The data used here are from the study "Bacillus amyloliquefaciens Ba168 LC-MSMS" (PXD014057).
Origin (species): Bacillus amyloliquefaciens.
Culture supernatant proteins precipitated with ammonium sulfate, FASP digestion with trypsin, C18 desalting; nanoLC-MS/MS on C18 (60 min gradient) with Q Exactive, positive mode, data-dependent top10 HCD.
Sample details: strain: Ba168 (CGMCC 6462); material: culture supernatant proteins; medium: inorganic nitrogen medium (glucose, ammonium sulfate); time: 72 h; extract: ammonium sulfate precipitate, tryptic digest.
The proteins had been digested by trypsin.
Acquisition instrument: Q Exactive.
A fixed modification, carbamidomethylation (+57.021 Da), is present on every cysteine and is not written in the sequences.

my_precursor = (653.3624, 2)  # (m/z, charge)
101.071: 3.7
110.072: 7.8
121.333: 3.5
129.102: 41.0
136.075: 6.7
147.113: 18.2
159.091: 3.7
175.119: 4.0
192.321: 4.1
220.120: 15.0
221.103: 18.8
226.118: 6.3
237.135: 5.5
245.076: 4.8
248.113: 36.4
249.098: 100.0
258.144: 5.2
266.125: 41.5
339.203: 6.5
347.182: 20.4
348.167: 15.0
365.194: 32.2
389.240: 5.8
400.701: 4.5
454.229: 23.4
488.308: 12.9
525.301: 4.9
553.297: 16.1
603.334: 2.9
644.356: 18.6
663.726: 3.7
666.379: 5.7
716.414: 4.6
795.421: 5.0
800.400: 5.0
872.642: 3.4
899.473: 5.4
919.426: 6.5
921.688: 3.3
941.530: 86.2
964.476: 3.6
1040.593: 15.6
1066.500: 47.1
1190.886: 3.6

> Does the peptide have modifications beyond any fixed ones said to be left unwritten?
Negative.

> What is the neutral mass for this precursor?
1304.710 Da; that is (m/z − 1.00728) times 2.

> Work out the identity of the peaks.
101.071 [a1], 110.072 [immonium H], 129.102 [y1-H2O], 147.113 [y1], 226.118 [PQ internal], 237.135 [HV internal], 248.113 [b2-H2O], 249.098 [b2-NH3], 258.144 [y2-H2O], 266.125 [b2], 339.203 [PQL internal], 347.182 [b3-H2O], 348.167 [b3-NH3], 365.194 [b3], 389.240 [y3], 454.229 [PQLD internal], 488.308 [y4], 553.297 [PQLDV internal], 603.334 [y5], 644.356 [parent-H2O²⁺], 666.379 [PQLDVL internal], 716.414 [y6], 800.400 [b7-H2O], 899.473 [b8-H2O], 941.530 [y8], 1040.593 [y9]

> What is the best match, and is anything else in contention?
QHVPQLDVLEK
Confidence: confident

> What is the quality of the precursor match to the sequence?
+1.1 ppm, based on a calculated m/z of 653.3617.

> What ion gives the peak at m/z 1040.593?
m/z 1040.593 is y9: the last 9 residues (VPQLDVLEK), charge 1+.

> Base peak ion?
Identity of m/z 249.098: b2-NH3 - the first 2 residues (QH), charge 1+ after loss of ammonia.

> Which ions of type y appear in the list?
y1, y3, y4, y5, y6, y8 and y9.